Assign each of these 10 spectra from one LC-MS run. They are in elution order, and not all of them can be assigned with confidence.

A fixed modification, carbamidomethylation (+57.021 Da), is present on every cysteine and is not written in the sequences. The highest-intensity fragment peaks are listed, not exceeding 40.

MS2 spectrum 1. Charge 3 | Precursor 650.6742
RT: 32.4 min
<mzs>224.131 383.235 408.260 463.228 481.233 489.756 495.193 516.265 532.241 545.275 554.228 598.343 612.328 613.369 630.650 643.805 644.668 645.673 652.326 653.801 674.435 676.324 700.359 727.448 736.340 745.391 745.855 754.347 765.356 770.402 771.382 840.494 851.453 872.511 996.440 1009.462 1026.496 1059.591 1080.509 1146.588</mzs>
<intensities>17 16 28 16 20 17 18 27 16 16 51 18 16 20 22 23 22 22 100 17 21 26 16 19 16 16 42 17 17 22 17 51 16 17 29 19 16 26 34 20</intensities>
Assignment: HWETLSNQININVRPK via the M+1 peak
Certainty: more likely than not, 65%
Assigned peaks:
  383.235 y3-NH3
  554.228 b4
  598.343 y10²⁺
  613.369 y5
  644.668 parent-NH3³⁺
  754.347 b6
  840.494 y7
  996.440 b8

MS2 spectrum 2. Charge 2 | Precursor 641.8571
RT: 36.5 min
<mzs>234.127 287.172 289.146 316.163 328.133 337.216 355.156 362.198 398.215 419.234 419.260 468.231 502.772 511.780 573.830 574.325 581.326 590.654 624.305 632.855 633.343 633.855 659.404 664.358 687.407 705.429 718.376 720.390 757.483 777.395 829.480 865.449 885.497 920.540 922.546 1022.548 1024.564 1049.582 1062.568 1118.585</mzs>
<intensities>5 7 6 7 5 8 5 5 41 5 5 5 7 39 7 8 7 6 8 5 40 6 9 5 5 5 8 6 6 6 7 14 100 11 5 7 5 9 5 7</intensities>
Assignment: LFHPEQLITGK
Certainty: less likely, 35%
Next best: IFHPEQLITGK, less likely, 35%
These differ only by I and L, which have the same mass.
Assigned peaks for the first candidate:
  287.172 y3-H2O
  355.156 PEQ internal
  398.215 b3
  502.772 y9-H2O²⁺
  511.780 y9²⁺
  581.326 PEQLI internal
  624.305 b5
  632.855 parent-H2O²⁺
  633.343 parent-NH3²⁺
  659.404 y6
  865.449 b7
  885.497 y8
  1022.548 y9
  1118.585 b10-H2O

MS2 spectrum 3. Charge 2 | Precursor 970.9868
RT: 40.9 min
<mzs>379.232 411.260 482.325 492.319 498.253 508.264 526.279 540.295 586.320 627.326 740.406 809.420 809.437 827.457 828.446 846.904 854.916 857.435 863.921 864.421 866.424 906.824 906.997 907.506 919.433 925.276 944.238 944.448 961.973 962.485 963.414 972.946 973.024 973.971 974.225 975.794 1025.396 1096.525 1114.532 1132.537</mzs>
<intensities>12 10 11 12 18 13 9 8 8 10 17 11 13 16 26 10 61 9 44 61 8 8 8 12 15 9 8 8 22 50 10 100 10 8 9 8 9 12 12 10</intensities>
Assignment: TLPVVTESST(-18.01)SPYVTSYK
Certainty: less likely, 15%
Next best: TLPVVTESSTS(-18.01)PYVTSYK, less likely, 10%; TLPVVTESS(-18.01)TSPYVTSYK, less likely, 10%
The doubt is over which residue is modified.
Assigned peaks for the first candidate:
  411.260 b4
  492.319 b5-H2O
  498.253 y4
  740.406 b7
  809.437 b8-H2O
  827.457 b8
  854.916 y16-H2O²⁺
  857.435 y7
  863.921 y16²⁺
  864.421 y16²⁺ isotope
  944.448 y8
  961.973 parent-H2O²⁺
  962.485 parent-NH3²⁺
  1096.525 y10-H2O
  1114.532 y10

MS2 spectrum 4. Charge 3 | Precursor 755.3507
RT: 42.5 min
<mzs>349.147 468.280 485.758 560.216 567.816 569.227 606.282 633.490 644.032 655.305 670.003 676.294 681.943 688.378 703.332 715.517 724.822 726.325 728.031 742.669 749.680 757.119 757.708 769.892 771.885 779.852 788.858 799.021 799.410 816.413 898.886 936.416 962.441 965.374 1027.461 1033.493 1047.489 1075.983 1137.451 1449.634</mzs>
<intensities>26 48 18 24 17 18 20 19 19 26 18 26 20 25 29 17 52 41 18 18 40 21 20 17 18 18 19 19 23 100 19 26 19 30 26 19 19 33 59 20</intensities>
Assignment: IPSAVGYQPTLATDM(+15.99)GTMQE(-18.01)R
Certainty: less likely, 10%
Next best: IPSAVGYQPTLATDMGT(-18.01)M(+15.99)QER, less likely, 10%; IPSAVGYQPTLATD(-18.01)MGTM(+15.99)QER, less likely, 5%; IPSAVGYQPTLATDMGTM(+15.99)QE(-18.01)R, less likely, 5%
The doubt is over which residue is modified.
Assigned peaks for the first candidate:
  349.147 GYQ internal
  468.280 b5
  560.216 y10-H2O²⁺
  569.227 y10²⁺
  676.294 y12²⁺
  688.378 b7
  703.332 y6
  724.822 y13²⁺
  749.680 parent-NH3³⁺
  779.852 y14-H2O²⁺
  788.858 y14²⁺
  799.410 b8-NH3
  816.413 b8
  898.886 y16²⁺
  965.374 y8
  1027.461 y19²⁺
  1075.983 y20²⁺
  1137.451 y10

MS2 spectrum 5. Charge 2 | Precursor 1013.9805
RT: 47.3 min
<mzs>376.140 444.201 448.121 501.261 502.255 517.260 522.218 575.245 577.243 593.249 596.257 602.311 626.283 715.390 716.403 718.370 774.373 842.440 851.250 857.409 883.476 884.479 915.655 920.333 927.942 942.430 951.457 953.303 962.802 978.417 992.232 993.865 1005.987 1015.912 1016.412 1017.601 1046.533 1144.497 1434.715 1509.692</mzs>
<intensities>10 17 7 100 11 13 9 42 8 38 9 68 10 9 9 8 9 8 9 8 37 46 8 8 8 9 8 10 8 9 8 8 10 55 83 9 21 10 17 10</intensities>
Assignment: ATTSTMPYQYPALTPEQK
Certainty: highly likely, 90%
Specificity: one end was not made by the enzyme
Order taken from the database: A1-T2, T3-M6, P7-Q9, P11-A12, P15-K18
Assigned peaks:
  444.201 b5-H2O
  501.261 y4
  575.245 b6-H2O
  593.249 b6
  602.311 y5
  715.390 y6
  774.373 y13-H2O²⁺
  883.476 y8
  927.942 y16²⁺
  1046.533 y9
  1144.497 b10
  1434.715 y12
  1509.692 b14-NH3

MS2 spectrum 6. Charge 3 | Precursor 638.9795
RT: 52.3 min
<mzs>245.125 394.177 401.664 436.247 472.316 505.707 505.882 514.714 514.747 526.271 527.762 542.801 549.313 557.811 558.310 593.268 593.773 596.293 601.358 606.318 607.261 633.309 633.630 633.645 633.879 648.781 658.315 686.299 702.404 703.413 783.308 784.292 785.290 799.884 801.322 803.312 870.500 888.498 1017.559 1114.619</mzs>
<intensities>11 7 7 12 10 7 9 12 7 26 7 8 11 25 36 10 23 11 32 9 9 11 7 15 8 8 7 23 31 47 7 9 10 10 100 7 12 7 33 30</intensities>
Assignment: RPSANCDPFS(-18.01)VTEALIR
Certainty: highly likely, 85%
Order taken from the database: R1-N5, S10-V11, A14-R17
Assigned peaks:
  245.125 PF internal
  472.316 y4
  514.714 b9-NH3²⁺
  526.271 b5
  557.811 y10²⁺
  601.358 y5
  606.318 y11-H2O²⁺
  607.261 b11²⁺
  633.309 parent-NH3³⁺
  633.645 parent-NH3³⁺ isotope
  648.781 b12-H2O²⁺
  686.299 b6
  702.404 y6
  783.308 b7-H2O
  784.292 b7-NH3
  801.322 b7
  870.500 y8
  1017.559 y9
  1114.619 y10

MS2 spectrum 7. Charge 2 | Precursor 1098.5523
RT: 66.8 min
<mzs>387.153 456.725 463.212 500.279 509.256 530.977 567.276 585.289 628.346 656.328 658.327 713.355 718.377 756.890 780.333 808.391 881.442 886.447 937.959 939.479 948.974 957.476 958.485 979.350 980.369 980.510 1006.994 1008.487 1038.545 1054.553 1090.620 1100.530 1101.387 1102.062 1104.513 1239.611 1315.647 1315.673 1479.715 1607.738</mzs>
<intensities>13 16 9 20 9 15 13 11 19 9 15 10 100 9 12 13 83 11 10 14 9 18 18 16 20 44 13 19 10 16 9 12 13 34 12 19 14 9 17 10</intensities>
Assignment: LASGGAAGATSLCVVYPLDFAR
Certainty: highly likely, 90%
Specificity: one end was not made by the enzyme
Order taken from the database: L1-G8, T10-L12, C13-V14, P17-R22
Assigned peaks:
  567.276 b8-H2O
  585.289 b8
  656.328 b9
  718.377 y6
  881.442 y7
  939.479 b12-H2O
  957.476 b12
  958.485 b12 isotope
  980.510 y8
  1239.611 y10
  1315.673 b15

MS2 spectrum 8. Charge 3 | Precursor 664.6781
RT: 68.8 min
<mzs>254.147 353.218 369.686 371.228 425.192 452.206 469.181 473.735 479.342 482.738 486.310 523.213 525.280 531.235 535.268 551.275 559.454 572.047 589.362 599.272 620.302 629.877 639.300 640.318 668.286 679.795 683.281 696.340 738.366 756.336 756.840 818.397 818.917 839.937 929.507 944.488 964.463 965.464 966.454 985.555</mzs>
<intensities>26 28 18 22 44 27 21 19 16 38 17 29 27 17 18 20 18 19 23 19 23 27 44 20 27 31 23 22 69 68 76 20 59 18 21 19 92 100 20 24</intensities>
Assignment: LTVPAEK(+43.01)FVPEVDTFTR
Certainty: less likely, 35%
Assigned peaks:
  369.686 y6²⁺
  473.735 y8-H2O²⁺
  482.738 y8²⁺
  639.300 y5
  738.366 y6
  839.937 y14²⁺
  929.507 b8
  964.463 y8
  965.464 y8 isotope

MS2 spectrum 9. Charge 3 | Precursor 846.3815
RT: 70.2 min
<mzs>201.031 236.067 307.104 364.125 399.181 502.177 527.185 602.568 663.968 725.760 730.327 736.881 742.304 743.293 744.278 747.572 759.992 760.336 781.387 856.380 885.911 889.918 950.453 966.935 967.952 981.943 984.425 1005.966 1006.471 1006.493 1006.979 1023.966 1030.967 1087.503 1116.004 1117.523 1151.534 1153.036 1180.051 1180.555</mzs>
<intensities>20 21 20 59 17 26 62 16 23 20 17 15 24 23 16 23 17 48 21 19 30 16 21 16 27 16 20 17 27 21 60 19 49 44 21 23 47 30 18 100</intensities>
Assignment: AGLPCQDLEFVQFHPTGIYGAGC
Certainty: about even, 60%
Assigned peaks:
  236.067 y2
  307.104 y3
  364.125 y4
  527.185 y5
  742.304 b7
  743.293 PCQDLE internal
  889.918 y16-NH3²⁺
  984.425 b9
  1005.966 b18²⁺
  1006.471 b18²⁺ isotope
  1006.979 b18²⁺ 2nd isotope
  1087.503 b19²⁺
  1116.004 b20²⁺
  1151.534 b21²⁺
  1180.051 b22²⁺

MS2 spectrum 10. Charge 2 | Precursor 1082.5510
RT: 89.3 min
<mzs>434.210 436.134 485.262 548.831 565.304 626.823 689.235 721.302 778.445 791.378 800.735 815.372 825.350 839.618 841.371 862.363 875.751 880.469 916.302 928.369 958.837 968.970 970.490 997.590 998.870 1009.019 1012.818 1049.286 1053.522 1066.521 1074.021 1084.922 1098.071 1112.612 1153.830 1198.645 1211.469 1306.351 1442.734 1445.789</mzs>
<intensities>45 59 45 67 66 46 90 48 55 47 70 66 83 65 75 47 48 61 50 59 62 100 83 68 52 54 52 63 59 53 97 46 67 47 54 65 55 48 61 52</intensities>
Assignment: unknown

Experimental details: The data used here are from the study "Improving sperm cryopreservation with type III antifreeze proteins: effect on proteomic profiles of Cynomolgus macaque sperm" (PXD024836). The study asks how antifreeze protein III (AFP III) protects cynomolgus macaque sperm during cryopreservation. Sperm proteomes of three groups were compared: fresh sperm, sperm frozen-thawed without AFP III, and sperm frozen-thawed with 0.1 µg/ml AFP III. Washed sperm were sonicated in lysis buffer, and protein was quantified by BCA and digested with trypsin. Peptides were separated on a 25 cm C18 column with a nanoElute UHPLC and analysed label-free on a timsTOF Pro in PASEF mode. Sample details: organism: Macaca fascicularis; material: sperm. The peptides come from proteins digested with trypsin. Instrument = timsTOF Pro.